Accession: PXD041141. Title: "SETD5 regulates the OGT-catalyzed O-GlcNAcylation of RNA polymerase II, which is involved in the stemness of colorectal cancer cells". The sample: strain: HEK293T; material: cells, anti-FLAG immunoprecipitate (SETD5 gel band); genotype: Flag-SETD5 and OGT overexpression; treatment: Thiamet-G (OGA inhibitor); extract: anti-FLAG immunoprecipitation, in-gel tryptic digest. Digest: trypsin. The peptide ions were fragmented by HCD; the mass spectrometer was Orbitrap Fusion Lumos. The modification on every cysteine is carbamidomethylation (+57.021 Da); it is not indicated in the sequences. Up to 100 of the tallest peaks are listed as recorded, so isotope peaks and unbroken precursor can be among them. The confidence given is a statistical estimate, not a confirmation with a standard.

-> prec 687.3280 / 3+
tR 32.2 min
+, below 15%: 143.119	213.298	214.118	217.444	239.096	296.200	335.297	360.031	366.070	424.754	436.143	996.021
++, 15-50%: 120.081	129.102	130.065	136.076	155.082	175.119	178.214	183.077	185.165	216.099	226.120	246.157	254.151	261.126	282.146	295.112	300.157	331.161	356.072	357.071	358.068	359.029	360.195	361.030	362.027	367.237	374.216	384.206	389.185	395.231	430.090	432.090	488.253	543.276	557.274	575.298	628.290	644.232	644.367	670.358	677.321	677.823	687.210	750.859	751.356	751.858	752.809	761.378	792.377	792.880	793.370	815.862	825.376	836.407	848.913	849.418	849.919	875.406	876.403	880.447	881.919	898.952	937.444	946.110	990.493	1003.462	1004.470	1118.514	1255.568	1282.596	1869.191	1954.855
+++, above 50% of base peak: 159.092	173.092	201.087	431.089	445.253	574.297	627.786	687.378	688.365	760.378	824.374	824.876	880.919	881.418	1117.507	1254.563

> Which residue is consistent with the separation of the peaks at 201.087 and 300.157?
The gap equals 99.070 and corresponds to valine (V), which has a residue mass of 99.068.

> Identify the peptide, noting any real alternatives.
EAVLM[+15.9949]FVHNQDWEAAQR
Confidence: almost certain, 99%

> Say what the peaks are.
175.119 y(1) | 374.216 y(3) | 445.253 y(4) | 574.297 y(5) | 760.378 y(6) | 875.406 y(7) | 1003.462 y(8) | 1117.507 y(9) | 1254.563 y(10) | 627.786 y(10)^2 | 677.321 y(11)^2 | 750.859 y(12)^2 | 824.374 y(13)^2 | 880.919 y(14)^2 | 201.087 b(2) | 300.157 b(3) | 557.274 y(5)-17 | 792.377 y(13)-64^2 | 815.862 y(13)-17^2 | 848.913 y(14)-64^2 | 183.077 b(2)-18 | 282.146 b(3)-18 | 395.231 b(4)-18 | 1282.596 b(11)-18 | 173.092 a(2) | 261.126 int(LM[+15.9949]) | 295.112 int(M[+15.9949]F) | 360.195 int(VLM[+15.9949]) | 384.206 int(FVH) | 120.081 imm(F) | 159.092 imm(W) | 575.298 y(5) M+1 | 628.290 y(10)^2 M+1 | 677.823 y(11)^2 M+1 | 751.356 y(12)^2 M+1 | 751.858 y(12)^2 M+2 | 761.378 y(6) M+1 | 792.880 y(13)-64^2 M+1 | 824.876 y(13)^2 M+1 | 825.376 y(13)^2 M+2 | 849.418 y(14)-64^2 M+1 | 849.919 y(14)-64^2 M+2 | 876.403 y(7) M+1 | 881.418 y(14)^2 M+1 | 881.919 y(14)^2 M+2 | 1004.470 y(8) M+1 | 1118.514 y(9) M+1 | 1255.568 y(10) M+1

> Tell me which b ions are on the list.
b2 and b3.